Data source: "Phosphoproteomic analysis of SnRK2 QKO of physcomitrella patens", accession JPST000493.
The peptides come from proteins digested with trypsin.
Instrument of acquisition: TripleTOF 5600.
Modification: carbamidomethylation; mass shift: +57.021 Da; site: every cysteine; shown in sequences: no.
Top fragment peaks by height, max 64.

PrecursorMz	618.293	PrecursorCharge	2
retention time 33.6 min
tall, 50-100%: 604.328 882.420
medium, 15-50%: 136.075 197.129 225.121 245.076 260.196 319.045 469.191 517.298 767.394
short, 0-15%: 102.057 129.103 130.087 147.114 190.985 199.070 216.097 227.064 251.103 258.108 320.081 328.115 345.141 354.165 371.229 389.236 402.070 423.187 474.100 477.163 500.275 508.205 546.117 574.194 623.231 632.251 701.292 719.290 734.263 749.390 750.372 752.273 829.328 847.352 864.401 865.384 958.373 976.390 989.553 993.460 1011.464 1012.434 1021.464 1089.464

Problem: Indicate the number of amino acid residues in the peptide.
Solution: Residue count: 10.

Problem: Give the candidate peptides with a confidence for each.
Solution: (-17.03)-QIEDYSQEIK
Confidence: 99%

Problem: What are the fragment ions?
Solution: y(1)-18 (129.10), y(1)-17 (130.09), Y immonium (136.08), y(1) (147.11), a(2) (197.13), int SQ (216.10), b(2) (225.12), int ED-18 (227.06), int ED (245.08), int YS (251.10), int QE (258.11), y(2) (260.20), int SQE (345.14), b(3) (354.17), y(3)-18 (371.23), y(3) (389.24), b(4) (469.19), y(4)-17 (500.28), int YSQE (508.21), y(4) (517.30), y(5) (604.33), b(5) (632.25), b(6) (719.29), y(6)-18 (749.39), y(6)-17 (750.37), y(6) (767.39), b(7)-18 (829.33), b(7) (847.35), y(7)-18 (864.40), y(7)-17 (865.38), y(7) (882.42), b(8)-18 (958.37), b(8) (976.39), y(8)-18 (993.46), y(8) (1011.46), b(9) (1089.46)